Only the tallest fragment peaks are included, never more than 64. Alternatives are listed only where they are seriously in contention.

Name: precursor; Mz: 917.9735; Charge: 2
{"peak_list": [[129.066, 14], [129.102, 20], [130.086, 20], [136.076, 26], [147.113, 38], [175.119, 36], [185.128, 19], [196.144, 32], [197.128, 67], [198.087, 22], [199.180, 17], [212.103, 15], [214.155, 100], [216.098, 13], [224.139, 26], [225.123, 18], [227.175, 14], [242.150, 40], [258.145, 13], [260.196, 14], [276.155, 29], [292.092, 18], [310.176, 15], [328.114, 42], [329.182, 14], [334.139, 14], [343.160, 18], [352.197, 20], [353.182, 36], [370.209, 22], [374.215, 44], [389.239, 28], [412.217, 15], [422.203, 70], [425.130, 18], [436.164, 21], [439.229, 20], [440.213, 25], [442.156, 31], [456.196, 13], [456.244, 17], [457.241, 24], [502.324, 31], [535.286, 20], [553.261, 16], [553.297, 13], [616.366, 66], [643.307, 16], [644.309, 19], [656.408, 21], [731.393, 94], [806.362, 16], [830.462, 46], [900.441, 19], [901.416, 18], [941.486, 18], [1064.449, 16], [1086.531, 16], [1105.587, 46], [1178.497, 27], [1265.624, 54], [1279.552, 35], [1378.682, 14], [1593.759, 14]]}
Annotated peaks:
129.10 → y(1)-H2O
130.09 → y(1)-NH3
147.11 → y(1)
198.09 → internal-QS-H2O
199.18 → internal-LL-CO
214.16 → a(2)
216.10 → internal-QS
224.14 → b(2)-H2O
225.12 → b(2)-NH3
227.18 → internal-LL
242.15 → b(2)
258.15 → y(2)-H2O
276.16 → y(2)
329.18 → internal-IQS
343.16 → internal-QVN[Deamidated]
352.20 → b(3)-H2O
353.18 → b(3)-NH3
370.21 → b(3)
389.24 → y(3)
436.16 → internal-C[Carbamidomethyl]FQ
439.23 → b(4)-H2O
440.21 → b(4)-NH3
456.24 → internal-N[Deamidated]NLL
457.24 → b(4)
502.32 → y(4)
553.30 → y(9)++
616.37 → y(5)
731.39 → y(6)
830.46 → y(7)
941.49 → y(8)-NH3
1086.53 → b(9)-H2O
1105.59 → y(9)
1265.62 → y(10)
First choice: QIQSLC[Carbamidomethyl]FQVN[Deamidated]NLLEK
ID confidence: highly likely, 95%
Formula: C80H131N21O26S
Organism: Homo sapiens
Measured neutral mass: 1833.932 Da

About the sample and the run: The biological source of the sample is Homo sapiens. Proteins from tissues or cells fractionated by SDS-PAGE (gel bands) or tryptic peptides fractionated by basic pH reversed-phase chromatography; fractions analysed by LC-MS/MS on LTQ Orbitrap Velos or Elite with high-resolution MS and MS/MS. Recorded for this sample: clinical group: histologically normal; time: adult; material: testis; extract: basic reversed-phase peptide fractionation; method: basic reversed-phase fractionation, LTQ Orbitrap Elite; fraction: 18. Proteins were subjected to digestion with trypsin. Fragmentation = HCD.